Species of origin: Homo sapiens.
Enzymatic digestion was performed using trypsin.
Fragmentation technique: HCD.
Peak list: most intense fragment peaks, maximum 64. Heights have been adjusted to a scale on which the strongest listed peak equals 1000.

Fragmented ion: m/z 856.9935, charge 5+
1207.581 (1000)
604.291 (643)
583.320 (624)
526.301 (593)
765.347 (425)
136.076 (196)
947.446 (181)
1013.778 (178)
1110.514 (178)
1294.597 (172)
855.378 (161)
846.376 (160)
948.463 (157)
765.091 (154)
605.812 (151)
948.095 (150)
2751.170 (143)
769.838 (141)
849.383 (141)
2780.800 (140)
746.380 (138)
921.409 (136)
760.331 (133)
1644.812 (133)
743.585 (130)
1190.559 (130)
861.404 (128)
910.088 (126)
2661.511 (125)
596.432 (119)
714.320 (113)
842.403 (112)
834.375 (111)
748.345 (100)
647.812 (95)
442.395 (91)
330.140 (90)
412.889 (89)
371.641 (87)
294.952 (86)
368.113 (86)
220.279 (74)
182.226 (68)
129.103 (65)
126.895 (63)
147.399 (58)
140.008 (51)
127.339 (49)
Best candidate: QPHGGQQKPSYGSGYQSHQGQQQSYNQSPYSNYGPPQGK as its M+1 isotope
ID confidence: 60%
Close rivals: none close
Precursor neutral mass: 4279.931 Da (M+1 peak)
Fragment ions:
- 1207.581: y11
- 604.291: y11++
- 583.320: y6
- 526.301: y5
- 136.076: Imm-Y
- 947.446: y9
- 1110.514: y10
- 1294.597: y12
- 746.380: y7
- 760.331: y14-NH3++
- 1190.559: b11-H2O
- 647.812: y12++
- 330.140: NQS internal
- 129.103: y1-H2O